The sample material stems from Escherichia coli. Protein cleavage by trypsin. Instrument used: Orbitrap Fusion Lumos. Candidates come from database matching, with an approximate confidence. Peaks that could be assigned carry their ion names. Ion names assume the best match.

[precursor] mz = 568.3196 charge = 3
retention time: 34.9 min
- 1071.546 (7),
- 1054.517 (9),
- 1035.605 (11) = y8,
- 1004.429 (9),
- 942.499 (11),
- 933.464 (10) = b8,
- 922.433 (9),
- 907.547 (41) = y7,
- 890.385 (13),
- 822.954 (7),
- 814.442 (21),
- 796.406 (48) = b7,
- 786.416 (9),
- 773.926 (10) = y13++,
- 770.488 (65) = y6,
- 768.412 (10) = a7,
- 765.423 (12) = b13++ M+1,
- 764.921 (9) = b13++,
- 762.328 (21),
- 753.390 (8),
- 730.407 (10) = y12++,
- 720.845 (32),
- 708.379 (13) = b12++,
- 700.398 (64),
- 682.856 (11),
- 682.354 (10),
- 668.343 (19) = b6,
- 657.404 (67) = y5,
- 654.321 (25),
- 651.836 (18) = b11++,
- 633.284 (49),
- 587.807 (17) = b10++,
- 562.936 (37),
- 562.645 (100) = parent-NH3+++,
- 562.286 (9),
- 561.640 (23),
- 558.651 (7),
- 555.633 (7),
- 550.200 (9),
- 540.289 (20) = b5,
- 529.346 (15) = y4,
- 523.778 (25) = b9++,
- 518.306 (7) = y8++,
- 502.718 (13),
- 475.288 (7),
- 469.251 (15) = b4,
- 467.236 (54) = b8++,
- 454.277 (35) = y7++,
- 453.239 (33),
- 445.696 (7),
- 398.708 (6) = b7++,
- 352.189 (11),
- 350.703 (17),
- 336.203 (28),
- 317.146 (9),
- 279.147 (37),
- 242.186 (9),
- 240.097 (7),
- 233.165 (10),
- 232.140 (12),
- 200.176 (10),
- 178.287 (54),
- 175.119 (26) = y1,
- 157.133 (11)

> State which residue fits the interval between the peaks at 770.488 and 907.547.
The two peaks differ by 137.059; this matches histidine (H), residue mass 137.059.

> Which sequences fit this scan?
RSPQAQQHLQQLLR
Certainty: 0.99

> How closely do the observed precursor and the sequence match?
Using the theoretical m/z of 568.3202, one obtains an error of -1.0 ppm.

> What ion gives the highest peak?
m/z 562.645 corresponds to parent-NH3+++, i.e. the whole peptide after loss of ammonia.